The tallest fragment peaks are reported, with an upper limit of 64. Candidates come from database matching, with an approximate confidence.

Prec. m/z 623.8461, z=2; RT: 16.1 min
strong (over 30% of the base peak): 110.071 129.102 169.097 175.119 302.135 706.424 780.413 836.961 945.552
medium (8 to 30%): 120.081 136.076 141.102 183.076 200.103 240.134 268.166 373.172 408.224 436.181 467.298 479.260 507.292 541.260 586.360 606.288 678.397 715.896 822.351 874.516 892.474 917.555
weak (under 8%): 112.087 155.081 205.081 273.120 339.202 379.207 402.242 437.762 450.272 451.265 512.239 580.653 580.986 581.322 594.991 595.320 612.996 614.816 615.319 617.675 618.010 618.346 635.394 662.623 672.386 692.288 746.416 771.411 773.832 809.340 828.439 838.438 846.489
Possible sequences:
- KAPAVPAAPAAPAN[Deamidated] (secure, 98%)
PTMs: deamidation on N14; Elemental formula: C56H91N15O17; Error: +4.7 ppm; Explained intensity: 40%; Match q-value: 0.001; Protein: Outer membrane chaperone Skp (OmpH) (Amuc_0405, B2UND1); Position in protein: 198-211; Protein's organism: Akkermansia muciniphila; Precursor neutral mass: 1245.678 Da; Residues whose order the peaks leave open: K1-V5, P6-A7, A13-N14
Identified fragments:
| m/z | ion |
|---|---|
| 302.135 | y3 |
| 945.552 | b11 |
| 706.424 | b8 |
| 467.298 | b5 |
| 479.260 | int PAAPAA |
| 240.134 | int APA |
| 268.166 | int PAV |
| 541.260 | y6 |
| 874.516 | b10 |
| 507.292 | int PAVPAA |
| 373.172 | y4 |
| 408.224 | int PAAPA |
| 917.555 | a11 |
| 402.242 | b9++ |
| 339.202 | int APAV |
| 450.272 | b5-NH3 |
| 205.081 | y2 |
| 635.394 | b7 |
| 437.762 | b10++ |

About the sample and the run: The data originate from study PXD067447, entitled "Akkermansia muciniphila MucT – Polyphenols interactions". Organism: Akkermansia muciniphila ATCC BAA-835. Conditions of this sample: strain: MucT (ATCC BAA-835); material: cells; medium: basal medium; treatment: vehicle control; time: 21 h. The peptides result from digestion with trypsin. Data were collected with HCD fragmentation on Orbitrap Exploris 480.